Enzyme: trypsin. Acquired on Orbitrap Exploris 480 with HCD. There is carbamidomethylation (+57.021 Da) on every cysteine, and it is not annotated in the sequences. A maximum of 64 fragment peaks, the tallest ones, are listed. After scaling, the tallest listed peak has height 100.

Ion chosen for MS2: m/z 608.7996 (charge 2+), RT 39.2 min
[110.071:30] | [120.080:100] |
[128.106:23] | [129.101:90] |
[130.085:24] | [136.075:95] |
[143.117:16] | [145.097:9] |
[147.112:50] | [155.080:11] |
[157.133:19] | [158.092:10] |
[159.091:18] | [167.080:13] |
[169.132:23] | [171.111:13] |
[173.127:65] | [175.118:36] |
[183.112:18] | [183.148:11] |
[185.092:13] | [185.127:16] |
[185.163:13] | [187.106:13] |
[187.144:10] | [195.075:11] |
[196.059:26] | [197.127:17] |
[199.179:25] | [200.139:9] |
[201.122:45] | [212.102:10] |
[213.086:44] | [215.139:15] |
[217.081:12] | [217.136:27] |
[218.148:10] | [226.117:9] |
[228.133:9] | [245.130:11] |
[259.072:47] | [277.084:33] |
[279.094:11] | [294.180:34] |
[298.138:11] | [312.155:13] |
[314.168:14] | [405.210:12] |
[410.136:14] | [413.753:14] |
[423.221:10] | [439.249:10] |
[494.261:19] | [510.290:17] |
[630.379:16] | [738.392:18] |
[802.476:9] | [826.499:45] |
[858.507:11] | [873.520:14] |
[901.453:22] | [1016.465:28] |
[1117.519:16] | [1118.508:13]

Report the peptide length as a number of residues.
10 residues in total.

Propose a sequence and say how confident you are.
{"VTDYMLAEFK": "high, 99%"}

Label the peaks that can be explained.
120.080 = immonium F; 129.101 = y1-18; 130.085 = y1-17; 136.075 = immonium Y; 147.112 = y1; 173.127 = a2; 183.112 = b2-18; 201.122 = b2; 294.180 = y2; 298.138 = b3-18; 314.168 = int(LAE); 405.210 = y3-18; 410.136 = int(DYM); 423.221 = y3; 494.261 = y4; 738.392 = y6; 901.453 = y7; 1016.465 = y8; 1117.519 = y9